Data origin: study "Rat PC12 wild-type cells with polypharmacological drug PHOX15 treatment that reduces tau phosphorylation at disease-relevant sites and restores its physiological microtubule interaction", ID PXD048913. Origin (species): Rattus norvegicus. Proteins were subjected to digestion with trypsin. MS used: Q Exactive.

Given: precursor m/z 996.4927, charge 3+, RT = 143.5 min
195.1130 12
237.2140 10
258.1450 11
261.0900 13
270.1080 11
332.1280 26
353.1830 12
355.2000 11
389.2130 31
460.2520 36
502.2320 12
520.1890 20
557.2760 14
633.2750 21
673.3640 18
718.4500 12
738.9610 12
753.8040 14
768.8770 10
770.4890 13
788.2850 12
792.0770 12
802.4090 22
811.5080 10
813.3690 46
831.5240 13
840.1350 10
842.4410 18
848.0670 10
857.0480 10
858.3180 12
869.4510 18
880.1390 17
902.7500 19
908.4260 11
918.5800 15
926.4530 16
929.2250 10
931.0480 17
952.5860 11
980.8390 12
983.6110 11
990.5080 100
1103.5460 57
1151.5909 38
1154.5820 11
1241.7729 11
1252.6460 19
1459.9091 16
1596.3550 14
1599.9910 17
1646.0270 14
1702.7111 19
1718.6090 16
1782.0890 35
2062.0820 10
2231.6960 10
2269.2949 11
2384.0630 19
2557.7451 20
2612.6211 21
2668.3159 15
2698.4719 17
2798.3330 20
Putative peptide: GMMEALPDGLSVEDILNVLGMENVANQK
Conf.: 0.90
Molecular formula: C126H211N33O44S3 | Calculated mass: 2986.4450 Da | Bonds covered: 8 of 27 | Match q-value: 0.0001 | Residues the ladder does not order: G1-M3, E4-A5, P7-V18, L19-M21, N23-V24, N26-K28
What each peak is:
1103.5460 → y10
460.2520 → y4
389.2130 → y3
332.1280 → internal-MEA
802.4090 → y7
633.2750 → b6
520.1890 → b5
673.3640 → y6
2668.3159 → y25
195.1130 → y3^2
270.1080 → internal-PDG
258.1450 → y2-17